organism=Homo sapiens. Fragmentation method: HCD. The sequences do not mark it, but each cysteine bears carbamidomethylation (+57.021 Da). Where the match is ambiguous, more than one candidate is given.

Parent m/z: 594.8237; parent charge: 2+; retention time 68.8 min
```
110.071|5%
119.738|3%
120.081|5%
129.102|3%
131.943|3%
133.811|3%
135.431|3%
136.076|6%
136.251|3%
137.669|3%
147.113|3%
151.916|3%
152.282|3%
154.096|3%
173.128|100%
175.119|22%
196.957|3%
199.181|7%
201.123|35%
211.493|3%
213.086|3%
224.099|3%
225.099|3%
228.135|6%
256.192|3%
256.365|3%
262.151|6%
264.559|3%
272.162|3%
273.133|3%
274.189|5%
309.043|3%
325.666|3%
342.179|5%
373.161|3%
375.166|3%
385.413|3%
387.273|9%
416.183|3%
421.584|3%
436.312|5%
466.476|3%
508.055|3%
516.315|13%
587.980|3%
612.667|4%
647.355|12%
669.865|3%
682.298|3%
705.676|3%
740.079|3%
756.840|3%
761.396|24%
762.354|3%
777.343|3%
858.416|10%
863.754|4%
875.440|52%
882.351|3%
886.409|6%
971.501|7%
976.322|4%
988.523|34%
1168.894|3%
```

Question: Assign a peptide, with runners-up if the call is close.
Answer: SLLNNMELVR - 0.99

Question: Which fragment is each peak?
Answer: a2 (173.128), y1 (175.119), b2 (201.123), internal LN (228.135), y2 (274.189), internal LNN (342.179), y3 (387.273), y4 (516.315), y5 (647.355), y6 (761.396), y7-NH3 (858.416), y7 (875.440), y8-NH3 (971.501), y8 (988.523)